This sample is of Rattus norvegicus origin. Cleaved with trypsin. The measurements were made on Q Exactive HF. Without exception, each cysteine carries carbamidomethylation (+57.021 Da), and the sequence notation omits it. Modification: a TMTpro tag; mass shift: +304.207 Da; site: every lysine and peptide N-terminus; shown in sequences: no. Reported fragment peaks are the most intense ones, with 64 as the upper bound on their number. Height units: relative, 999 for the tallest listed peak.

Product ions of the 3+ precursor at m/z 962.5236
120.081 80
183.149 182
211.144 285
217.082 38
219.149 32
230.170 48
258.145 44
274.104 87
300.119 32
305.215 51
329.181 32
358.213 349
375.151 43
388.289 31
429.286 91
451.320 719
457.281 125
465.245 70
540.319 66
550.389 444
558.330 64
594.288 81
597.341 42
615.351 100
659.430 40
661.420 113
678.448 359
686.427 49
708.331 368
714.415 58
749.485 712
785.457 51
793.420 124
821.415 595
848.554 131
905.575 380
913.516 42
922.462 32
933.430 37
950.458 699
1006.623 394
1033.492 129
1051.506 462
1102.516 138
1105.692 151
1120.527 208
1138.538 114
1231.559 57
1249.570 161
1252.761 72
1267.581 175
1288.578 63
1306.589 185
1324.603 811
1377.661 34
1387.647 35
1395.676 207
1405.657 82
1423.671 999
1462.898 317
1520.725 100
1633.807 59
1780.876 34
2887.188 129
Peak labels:
451.320 → y1+
550.389 → y2+
678.448 → y3+
749.485 → y4+
848.554 → y5+
905.575 → y6+
1006.623 → y7+
1105.692 → y8+
1252.761 → y9+
1462.898 → y11+
465.245 → b1+
594.288 → b2+
708.331 → b3+
821.415 → b4+
950.458 → b5+
1051.506 → b6+
1138.538 → b7+
1267.581 → b8+
1324.603 → b9+
1423.671 → b10+
1520.725 → b11+
1633.807 → b12+
1780.876 → b13+
661.420 → y3-NH3+
933.430 → b5-NH3+
1033.492 → b6-H2O+
1120.527 → b7-H2O+
1249.570 → b8-H2O+
1306.589 → b9-H2O+
1405.657 → b10-H2O+
793.420 → a4+
922.462 → a5+
1395.676 → a10+
183.149 → internal-PL-CO
211.144 → internal-PL
217.082 → internal-SE
258.145 → internal-VTG
274.104 → internal-SEG
329.181 → internal-TGVA
358.213 → internal-PLF
375.151 → internal-TSEG
457.281 → internal-VPLF
558.330 → internal-PLFVT
615.351 → internal-PLFVTG
120.081 → imm. F
305.215 → whole tag
Candidate: CENIETSEGVPLFVTGVAQVK
Confidence: high
Chemical formula: C115[13C]14H211N27[15N]4O40S
Calculated monoisotopic mass: 2884.5501 Da
Precursor mass error: -0.4 ppm
Bond coverage: 20 of 20
Precursor neutral mass: 2884.549 Da